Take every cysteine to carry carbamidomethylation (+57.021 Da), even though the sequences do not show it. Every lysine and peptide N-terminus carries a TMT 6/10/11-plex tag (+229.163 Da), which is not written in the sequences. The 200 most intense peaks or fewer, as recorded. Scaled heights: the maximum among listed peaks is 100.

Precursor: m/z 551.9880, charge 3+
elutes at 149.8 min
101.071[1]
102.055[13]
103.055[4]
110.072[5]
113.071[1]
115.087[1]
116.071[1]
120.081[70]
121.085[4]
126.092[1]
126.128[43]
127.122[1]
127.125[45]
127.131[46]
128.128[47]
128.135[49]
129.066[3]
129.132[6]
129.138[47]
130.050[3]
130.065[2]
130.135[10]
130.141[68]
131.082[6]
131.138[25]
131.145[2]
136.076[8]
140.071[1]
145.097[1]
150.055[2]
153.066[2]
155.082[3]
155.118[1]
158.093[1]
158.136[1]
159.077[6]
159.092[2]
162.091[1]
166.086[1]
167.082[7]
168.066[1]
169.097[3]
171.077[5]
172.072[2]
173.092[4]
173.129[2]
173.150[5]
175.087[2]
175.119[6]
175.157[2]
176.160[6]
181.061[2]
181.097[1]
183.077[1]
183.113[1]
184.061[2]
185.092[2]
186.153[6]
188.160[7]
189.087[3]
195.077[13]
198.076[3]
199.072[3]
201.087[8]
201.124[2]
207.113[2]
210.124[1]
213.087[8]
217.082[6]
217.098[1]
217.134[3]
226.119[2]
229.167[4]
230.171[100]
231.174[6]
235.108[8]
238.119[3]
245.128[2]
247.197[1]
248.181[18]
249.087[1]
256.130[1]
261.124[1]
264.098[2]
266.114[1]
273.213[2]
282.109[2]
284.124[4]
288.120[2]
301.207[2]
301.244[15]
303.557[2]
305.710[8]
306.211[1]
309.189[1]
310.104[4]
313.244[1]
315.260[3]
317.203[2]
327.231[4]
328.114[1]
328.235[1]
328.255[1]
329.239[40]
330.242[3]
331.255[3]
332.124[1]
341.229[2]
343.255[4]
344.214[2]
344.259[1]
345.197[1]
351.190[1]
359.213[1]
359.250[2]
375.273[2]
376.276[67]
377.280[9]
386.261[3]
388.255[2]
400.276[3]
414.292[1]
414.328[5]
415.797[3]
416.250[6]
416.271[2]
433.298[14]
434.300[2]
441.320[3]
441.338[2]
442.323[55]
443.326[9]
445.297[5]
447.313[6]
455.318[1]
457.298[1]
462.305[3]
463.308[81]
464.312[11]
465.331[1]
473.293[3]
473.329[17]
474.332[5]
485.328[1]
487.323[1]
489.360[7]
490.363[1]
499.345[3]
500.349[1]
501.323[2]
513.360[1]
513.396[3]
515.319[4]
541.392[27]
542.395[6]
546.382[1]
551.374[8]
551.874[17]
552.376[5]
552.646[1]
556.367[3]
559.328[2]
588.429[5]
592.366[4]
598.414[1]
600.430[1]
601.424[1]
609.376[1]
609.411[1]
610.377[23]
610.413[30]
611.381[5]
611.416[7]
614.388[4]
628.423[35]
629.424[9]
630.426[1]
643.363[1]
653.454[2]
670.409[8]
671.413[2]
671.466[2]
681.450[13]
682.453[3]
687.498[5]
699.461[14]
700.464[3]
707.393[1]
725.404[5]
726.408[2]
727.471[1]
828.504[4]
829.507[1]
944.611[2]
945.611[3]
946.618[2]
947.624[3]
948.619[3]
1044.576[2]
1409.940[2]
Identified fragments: 376.276 [y1], 463.308 [y2], 610.377 [y3], 725.404 [y4], 329.239 [b1], 442.323 [b2], 541.392 [b3], 628.423 [b4], 699.461 [b5], 828.504 [b6], 1044.576 [b8], 359.250 [y1-NH3], 445.297 [y2-H2O], 592.366 [y3-H2O], 707.393 [y4-H2O], 610.413 [b4-H2O], 681.450 [b5-H2O], 301.244 [a1], 414.328 [a2], 513.396 [a3], 600.430 [a4], 671.466 [a5], 131.082 [internal-SA-CO], 159.077 [internal-SA], 173.092 [internal-AE-CO], 183.077 [internal-AE-H2O], 189.087 [internal-TD-CO], 199.072 [internal-TD-H2O], 201.087 [internal-AE], 207.113 [internal-FS-CO], 217.082 [internal-TD], 217.098 [internal-FS-H2O], 235.108 [internal-FS], 288.120 [internal-SAE], 102.055 [immonium E], 120.081 [immonium F], 230.171 [intact tag], 126.128 [reporter], 127.122 [reporter], 127.125 [reporter], 127.131 [reporter], 128.128 [reporter], 128.135 [reporter], 129.132 [reporter], 129.138 [reporter], 130.135 [reporter], 130.141 [reporter], 131.138 [reporter], 131.145 [reporter], 121.085 [immonium F isotope], 231.174 [intact tag isotope], 330.242 [b1 isotope], 377.280 [y1 isotope], 443.326 [b2 isotope], 464.312 [y2 isotope], 542.395 [b3 isotope], 611.381 [y3 isotope], 611.416 [b4-H2O isotope], 629.424 [b4 isotope], 630.426 [b4 2nd isotope], 682.453 [b5-H2O isotope], 700.464 [b5 isotope], 726.408 [y4 isotope], 829.507 [b6 isotope]
Suggested sequence: VIVSAETDFSK
Conf.: 99%
Other candidates: none close
Modified residues: only the fixed ones | Calculated monoisotopic mass: 1652.9391 Da | Precursor error: +1.9 ppm | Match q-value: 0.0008 | From protein: Large ribosomal subunit protein eL22 (EMIHUDRAFT_416466, R1DP62) | Position in protein: 64-74 | Organism: Emiliania huxleyi | Measured neutral mass: 1652.942 Da | Residues the ladder does not order: none

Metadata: organism=Emiliania huxleyi. The peptides come from proteins digested with trypsin. Instrument used: Q Exactive HF. Fragmentation used: HCD.